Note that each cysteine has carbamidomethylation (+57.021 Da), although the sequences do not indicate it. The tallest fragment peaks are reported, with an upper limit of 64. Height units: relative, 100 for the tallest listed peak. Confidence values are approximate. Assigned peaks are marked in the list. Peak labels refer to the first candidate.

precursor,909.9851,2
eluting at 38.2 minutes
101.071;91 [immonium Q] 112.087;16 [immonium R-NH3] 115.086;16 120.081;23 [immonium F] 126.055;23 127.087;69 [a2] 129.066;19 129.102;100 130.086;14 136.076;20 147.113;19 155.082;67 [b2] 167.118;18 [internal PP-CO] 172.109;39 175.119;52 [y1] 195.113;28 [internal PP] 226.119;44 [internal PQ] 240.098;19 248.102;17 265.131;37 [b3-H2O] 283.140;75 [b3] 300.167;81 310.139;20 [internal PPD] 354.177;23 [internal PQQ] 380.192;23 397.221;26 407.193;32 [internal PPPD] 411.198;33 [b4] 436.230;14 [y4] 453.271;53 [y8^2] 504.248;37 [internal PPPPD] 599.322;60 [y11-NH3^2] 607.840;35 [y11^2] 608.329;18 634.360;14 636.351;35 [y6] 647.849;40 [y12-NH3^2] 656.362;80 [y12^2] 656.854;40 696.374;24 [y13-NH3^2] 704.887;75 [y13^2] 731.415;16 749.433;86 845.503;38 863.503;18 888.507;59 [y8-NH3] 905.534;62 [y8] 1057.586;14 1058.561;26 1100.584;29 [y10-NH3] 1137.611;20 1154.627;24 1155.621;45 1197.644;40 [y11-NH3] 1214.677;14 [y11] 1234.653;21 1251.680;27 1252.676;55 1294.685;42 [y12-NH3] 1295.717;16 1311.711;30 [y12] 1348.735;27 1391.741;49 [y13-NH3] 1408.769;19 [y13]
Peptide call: GPQQPPPPDLRSLGFGR
How sure: very strong
Modified residues: none; Calculated mass: 1817.9537 Da; Error: +1.1 ppm; Intensity explained: 61%; Bonds covered: 9 of 16; Measured neutral mass: 1817.956 Da; Residues whose order the peaks leave open: G1-P2, P7-D9, L10-R11, S12-L13, G14-G16

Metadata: Experimental condition: run type: standard. MS/MS fragmentation: HCD. Source: synthetic peptides.